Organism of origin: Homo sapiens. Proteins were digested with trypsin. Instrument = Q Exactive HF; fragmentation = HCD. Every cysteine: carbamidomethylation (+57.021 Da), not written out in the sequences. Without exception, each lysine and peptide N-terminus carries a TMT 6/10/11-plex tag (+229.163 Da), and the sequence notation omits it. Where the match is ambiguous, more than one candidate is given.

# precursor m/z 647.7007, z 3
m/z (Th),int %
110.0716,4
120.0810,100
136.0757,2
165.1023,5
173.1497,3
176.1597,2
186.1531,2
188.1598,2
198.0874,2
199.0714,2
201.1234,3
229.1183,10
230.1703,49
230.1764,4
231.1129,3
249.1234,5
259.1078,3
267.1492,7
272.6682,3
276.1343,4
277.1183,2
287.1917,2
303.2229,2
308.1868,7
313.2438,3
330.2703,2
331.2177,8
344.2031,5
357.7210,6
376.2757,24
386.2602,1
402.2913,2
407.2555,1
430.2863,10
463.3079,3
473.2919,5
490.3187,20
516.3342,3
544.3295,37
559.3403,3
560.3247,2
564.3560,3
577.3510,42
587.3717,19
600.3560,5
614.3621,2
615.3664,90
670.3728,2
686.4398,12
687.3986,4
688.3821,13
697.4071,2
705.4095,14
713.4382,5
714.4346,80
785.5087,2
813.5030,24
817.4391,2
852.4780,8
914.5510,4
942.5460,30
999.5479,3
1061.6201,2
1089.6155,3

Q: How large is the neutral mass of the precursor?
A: 1940.080 Da, from (m/z − 1.00728) × 3.

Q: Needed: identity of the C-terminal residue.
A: Lysine, i.e. K.

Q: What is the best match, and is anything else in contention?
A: TVNAVVEFFQSNK
ID confidence: near certain, 99%
Alternatives: -

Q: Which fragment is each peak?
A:
* 120.0810 = immonium F
* 201.1234 = internal VE-CO
* 229.1183 = internal VE
* 230.1703 = intact tag
* 249.1234 = internal EF-CO
* 259.1078 = internal EF-H2O
* 276.1343 = internal FQ
* 277.1183 = internal EF
* 303.2229 = a_1
* 331.2177 = b_1
* 344.2031 = y_4-H2O 2+
* 376.2757 = y_1
* 402.2913 = a_2
* 430.2863 = b_2
* 473.2919 = y_2-NH3
* 490.3187 = y_2
* 516.3342 = a_3
* 544.3295 = b_3
* 559.3403 = y_3-H2O
* 560.3247 = y_3-NH3
* 577.3510 = y_3
* 587.3717 = a_4
* 615.3664 = b_4
* 686.4398 = a_5
* 687.3986 = y_4-H2O
* 688.3821 = y_4-NH3
* 697.4071 = b_5-NH3
* 705.4095 = y_4
* 714.4346 = b_5
* 785.5087 = a_6
* 813.5030 = b_6
* 852.4780 = y_5
* 914.5510 = a_7
* 942.5460 = b_7
* 999.5479 = y_6
* 1061.6201 = a_8
* 1089.6155 = b_8

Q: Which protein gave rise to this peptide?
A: Intermembrane lipid transfer protein VPS13C (VPS13C, Q709C8), residues 640 to 652.